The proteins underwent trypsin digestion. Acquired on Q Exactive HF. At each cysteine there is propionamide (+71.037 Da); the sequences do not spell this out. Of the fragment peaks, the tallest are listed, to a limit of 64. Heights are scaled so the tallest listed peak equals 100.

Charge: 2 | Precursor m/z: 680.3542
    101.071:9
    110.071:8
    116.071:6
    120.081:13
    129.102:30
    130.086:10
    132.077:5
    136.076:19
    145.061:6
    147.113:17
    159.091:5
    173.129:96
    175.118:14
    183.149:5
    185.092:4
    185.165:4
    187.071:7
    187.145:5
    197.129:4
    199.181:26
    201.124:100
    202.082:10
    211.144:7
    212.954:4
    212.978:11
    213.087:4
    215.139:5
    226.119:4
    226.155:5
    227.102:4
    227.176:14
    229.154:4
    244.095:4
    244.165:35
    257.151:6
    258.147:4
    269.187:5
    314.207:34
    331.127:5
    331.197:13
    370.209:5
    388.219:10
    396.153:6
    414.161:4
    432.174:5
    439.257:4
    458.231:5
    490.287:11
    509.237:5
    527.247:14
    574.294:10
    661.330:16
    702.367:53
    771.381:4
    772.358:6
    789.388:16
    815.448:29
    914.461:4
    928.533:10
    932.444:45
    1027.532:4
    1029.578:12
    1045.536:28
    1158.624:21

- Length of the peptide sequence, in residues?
  The peptide has 13 residues.

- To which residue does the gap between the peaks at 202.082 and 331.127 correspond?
  The gap is 129.045, which matches glutamate (E), residue mass 129.043.

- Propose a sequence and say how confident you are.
  SGGETLLPDTLEK
Chance of being right: 99%

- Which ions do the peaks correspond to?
  129.10  y1-H2O
130.09  y1-NH3
145.06  b2
147.11  y1
202.08  b3
244.10  internal GGE
258.15  y2-H2O
331.13  b4
414.16  b5-H2O
432.17  b5
439.26  internal LLPD
490.29  y4
527.25  b6-H2O
702.37  y6
815.45  y7
928.53  y8
1029.58  y9
1158.62  y10